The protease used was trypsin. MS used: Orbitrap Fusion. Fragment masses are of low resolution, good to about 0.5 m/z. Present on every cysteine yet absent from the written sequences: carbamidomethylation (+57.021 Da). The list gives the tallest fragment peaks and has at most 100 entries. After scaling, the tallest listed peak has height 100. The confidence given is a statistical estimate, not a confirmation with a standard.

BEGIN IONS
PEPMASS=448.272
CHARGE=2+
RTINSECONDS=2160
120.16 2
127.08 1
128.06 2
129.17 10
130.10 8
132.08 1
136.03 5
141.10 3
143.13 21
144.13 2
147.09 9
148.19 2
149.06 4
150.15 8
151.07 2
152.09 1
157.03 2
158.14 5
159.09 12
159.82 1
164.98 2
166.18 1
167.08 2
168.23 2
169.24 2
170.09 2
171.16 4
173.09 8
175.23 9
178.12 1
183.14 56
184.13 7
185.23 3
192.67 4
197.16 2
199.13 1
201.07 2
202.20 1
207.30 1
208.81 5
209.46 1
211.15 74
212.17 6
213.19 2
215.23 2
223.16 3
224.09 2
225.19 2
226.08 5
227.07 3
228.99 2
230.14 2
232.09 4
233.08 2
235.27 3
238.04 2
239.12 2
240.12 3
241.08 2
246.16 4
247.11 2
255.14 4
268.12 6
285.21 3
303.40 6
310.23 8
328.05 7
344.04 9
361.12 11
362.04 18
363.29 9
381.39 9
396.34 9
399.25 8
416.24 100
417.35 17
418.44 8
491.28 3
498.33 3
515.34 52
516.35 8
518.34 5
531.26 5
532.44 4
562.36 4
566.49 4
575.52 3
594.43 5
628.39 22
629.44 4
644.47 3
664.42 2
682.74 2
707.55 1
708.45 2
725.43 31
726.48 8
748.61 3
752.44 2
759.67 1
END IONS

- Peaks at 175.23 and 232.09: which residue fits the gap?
  Spacing 56.86 -> glycine (G), residue mass 57.02.

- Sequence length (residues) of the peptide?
  9 residues in total.

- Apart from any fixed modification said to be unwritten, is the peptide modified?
  Negative.

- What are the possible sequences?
  AVPLVPSGR
Estimated confidence: 0.99

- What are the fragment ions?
  m/z 416.24: y4
m/z 515.34: y5
m/z 725.43: y7
m/z 628.39: y6
m/z 143.13: a2
m/z 417.35: y4 iso1
m/z 381.39: b4
m/z 175.23: y1
m/z 363.29: b4-H2O or y7²⁺
m/z 399.25: y4-NH3
m/z 726.48: y7 iso1
m/z 516.35: y5 iso1
m/z 268.12: b3
m/z 158.14: y1-NH3
m/z 232.09: y2
m/z 171.16: b2
m/z 629.44: y6 iso1
m/z 240.12: a3
m/z 498.33: y5-NH3